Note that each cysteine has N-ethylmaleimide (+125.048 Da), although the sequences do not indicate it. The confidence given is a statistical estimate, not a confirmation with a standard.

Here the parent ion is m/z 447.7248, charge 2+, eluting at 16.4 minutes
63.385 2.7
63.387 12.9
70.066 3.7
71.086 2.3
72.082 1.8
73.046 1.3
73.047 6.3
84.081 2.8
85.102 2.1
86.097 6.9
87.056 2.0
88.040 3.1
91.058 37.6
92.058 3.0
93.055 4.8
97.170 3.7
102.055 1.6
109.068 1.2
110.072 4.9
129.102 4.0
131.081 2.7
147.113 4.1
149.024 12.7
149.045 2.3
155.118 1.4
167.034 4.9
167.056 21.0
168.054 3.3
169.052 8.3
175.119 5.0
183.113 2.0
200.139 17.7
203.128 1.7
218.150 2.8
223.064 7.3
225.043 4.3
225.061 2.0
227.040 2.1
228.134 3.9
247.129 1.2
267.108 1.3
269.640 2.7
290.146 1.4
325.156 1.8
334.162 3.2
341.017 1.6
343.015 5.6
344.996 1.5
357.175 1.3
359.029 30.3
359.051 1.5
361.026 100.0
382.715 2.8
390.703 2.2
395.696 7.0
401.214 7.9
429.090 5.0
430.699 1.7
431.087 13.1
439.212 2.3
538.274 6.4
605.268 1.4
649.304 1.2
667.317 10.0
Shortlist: {"NIEHPER": "95%"}
Calculated mass: 893.4355 Da
Explained intensity: 20%
Cleavages seen: 5 of 6
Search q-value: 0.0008
Measured neutral mass: 893.435 Da
Residues whose order the peaks leave open: P5-E6
Marked peaks:
| m/z | ion |
|---|---|
| 70.066 | immonium P |
| 86.097 | immonium L/I |
| 87.056 | a(1) |
| 102.055 | immonium E |
| 110.072 | immonium H |
| 175.119 | y(1) |
| 200.139 | a(2) |
| 228.134 | b(2) |
| 269.640 | y(4)++ |
| 325.156 | y(5)-H2O++ |
| 334.162 | y(5)++ |
| 357.175 | b(3) |
| 390.703 | y(6)++ |
| 401.214 | y(3) |
| 439.212 | parent-NH3++ |
| 538.274 | y(4) |
| 649.304 | y(5)-H2O |
| 667.317 | y(5) |

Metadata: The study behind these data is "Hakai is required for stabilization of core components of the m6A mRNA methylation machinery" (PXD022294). The analysed material came from Drosophila melanogaster. Conditions of this sample: strain: S2R+; material: cells; genotype: control knockdown (lacZ dsRNA). Peptides were generated by digestion with trypsin. Instrument used: Q Exactive Plus. Fragmentation used: HCD.